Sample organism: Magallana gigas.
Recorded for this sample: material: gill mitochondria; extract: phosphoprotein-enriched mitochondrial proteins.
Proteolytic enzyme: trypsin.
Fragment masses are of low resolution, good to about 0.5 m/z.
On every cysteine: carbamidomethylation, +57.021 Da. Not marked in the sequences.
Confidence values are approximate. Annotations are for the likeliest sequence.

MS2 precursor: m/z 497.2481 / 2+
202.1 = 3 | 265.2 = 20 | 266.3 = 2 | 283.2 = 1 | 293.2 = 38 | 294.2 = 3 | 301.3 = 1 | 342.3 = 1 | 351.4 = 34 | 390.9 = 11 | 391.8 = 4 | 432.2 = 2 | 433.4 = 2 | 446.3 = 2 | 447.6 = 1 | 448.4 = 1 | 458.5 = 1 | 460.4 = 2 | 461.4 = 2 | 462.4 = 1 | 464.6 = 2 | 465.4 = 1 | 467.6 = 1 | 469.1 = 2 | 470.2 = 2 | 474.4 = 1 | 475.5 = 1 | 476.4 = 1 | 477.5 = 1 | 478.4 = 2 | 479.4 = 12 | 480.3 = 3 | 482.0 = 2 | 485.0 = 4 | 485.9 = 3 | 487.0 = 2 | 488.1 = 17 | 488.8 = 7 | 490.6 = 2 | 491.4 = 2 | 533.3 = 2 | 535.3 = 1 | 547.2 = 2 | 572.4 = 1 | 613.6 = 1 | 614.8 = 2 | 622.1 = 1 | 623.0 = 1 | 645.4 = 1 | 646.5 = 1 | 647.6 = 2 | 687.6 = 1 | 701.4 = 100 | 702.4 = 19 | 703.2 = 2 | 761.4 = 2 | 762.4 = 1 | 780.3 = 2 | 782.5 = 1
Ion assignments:
mz,ion
432.2,y4
701.4,y7
351.4,y7^2
293.2,b2
265.2,a2
488.1,parent-18^2
702.4,y7+i
Interpretation: YEPATSTPK
Estimated probability: 80%
Observed mass: 992.482 Da